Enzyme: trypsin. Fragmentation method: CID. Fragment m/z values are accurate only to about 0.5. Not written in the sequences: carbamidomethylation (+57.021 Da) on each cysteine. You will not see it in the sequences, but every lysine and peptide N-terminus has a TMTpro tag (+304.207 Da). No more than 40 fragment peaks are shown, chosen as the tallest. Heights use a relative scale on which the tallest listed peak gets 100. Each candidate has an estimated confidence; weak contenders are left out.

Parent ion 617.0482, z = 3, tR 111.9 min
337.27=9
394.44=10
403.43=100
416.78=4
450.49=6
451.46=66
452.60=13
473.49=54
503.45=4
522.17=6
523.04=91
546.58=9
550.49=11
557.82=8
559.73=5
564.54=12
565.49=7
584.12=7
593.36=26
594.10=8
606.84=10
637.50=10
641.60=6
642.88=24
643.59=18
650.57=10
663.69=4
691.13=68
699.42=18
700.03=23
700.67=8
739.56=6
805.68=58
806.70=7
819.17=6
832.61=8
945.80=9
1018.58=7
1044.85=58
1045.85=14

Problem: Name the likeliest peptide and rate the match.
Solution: LDADLLVPASVK - 99%

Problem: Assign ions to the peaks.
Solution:
* 451.46 = y(1) +K
* 550.49 = y(2) +V
* 637.50 = y(3) +S
* 805.68 = y(5) +PA
* 403.43 = y(5)^2
* 832.61 = b(5)
* 945.80 = b(6) +L
* 473.49 = b(6)^2
* 1044.85 = b(7) +V
* 523.04 = b(7)^2
* 606.84 = b(9)^2 +PA
* 700.03 = b(11)^2 +SV
* 641.60 = b(10)-H2O^2
* 691.13 = b(11)-H2O^2
* 452.60 = y(1) isotope
* 806.70 = y(5) isotope
* 1045.85 = b(7) isotope

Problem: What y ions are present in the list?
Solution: y1, y2, y3 and y5.

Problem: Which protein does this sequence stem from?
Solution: PH-interacting protein (PHIP, Q8WWQ0), residues 1725 to 1736.

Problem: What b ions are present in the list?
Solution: b5, b6, b7, b9 and b11.

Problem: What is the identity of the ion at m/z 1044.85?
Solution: mz=1044.85; ion=b(7); description=the first 7 residues (LDADLLV), charge 1+